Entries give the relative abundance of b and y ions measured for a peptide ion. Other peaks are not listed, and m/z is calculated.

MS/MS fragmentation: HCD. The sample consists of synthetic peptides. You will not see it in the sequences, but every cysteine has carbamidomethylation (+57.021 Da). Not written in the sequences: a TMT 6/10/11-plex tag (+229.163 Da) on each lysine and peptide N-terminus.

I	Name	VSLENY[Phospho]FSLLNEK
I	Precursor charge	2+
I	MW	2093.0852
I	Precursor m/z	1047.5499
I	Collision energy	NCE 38
MZ,Height,annotation
1765.861,0.12,y12
1475.739,0.08,b10
1436.702,0.08,y9
1362.654,0.11,b9
1322.660,0.07,y8
1249.570,0.06,b8
1162.538,0.10,b7
1079.630,0.26,y7
1015.470,0.32,b6
932.561,0.37,y6
845.529,0.25,y5
772.440,0.42,b5
732.445,0.52,y4
658.397,0.60,b4
619.361,0.83,y3
529.355,0.44,b3
505.318,0.47,y2
416.271,0.88,b2
376.276,0.97,y1
329.239,1.00,b1
END

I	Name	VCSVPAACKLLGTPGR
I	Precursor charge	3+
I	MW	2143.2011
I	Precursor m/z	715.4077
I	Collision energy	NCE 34
MZ,Height,annotation
1469.846,0.11,y12
985.552,0.34,b15^2
914.497,0.06,b7
908.492,0.86,y15^2
857.991,0.24,b12^2
829.480,0.36,b11^2
828.477,0.24,y14^2
784.961,0.08,y13^2
772.938,0.41,b10^2
735.427,1.00,y12^2
716.396,0.97,b9^2
713.430,0.22,y7
675.370,0.93,b4
651.382,0.18,y10^2
615.863,0.19,y9^2
600.346,0.32,y6
576.301,0.34,b3
535.848,0.10,y8^2
489.269,0.23,b2
487.262,0.29,y5
430.241,0.07,y4
329.239,0.68,b1
329.193,0.53,y3
232.140,0.04,y2
175.119,0.52,y1
END

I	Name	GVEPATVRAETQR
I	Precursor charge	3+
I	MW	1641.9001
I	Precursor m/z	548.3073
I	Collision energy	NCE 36
MZ,Height,annotation
784.440,0.08,b6
734.901,0.24,b12^2
683.393,0.16,b5
678.865,0.03,y12^2
670.872,0.13,b11^2
629.331,0.05,y11^2
620.348,0.24,b10^2
612.355,0.02,b4
604.305,0.24,y5
564.810,1.00,y10^2
555.827,0.06,b9^2
520.309,0.16,b8^2
515.303,0.92,b3
480.765,0.02,y8^2
430.241,0.06,y7^2
404.225,0.22,y3
386.260,0.17,b2
380.707,0.03,y6^2
303.178,0.04,y2
287.192,0.06,b1
175.119,0.50,y1
END

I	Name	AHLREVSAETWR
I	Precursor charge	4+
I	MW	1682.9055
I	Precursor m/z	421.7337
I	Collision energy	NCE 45
MZ,Height,annotation
836.494,0.04,b5
662.326,0.06,y5
591.289,0.10,y4
551.350,0.16,b3
511.801,0.11,b7^2
468.285,0.13,b6^2
462.246,0.42,y3
438.266,0.72,b2
418.751,0.47,b5^2
361.198,0.50,y2
354.229,0.58,b4^2
301.207,0.40,b1
279.503,0.09,b5^3
276.179,0.03,b3^2
236.489,0.14,b4^3
219.637,0.16,b2^2
175.119,1.00,y1
END

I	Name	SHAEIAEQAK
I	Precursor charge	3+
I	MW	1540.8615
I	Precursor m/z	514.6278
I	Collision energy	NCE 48
MZ,Height,annotation
775.451,0.05,y5
767.425,0.06,b5
704.414,0.09,y4
654.341,0.57,b4
575.371,0.13,y3
525.298,0.44,b3
454.261,1.00,b2
447.313,0.48,y2
384.216,0.06,b5^2
376.276,0.50,y1
327.674,0.76,b4^2
317.202,0.25,b1
263.153,0.48,b3^2
227.634,0.78,b2^2
224.160,0.02,y2^2
END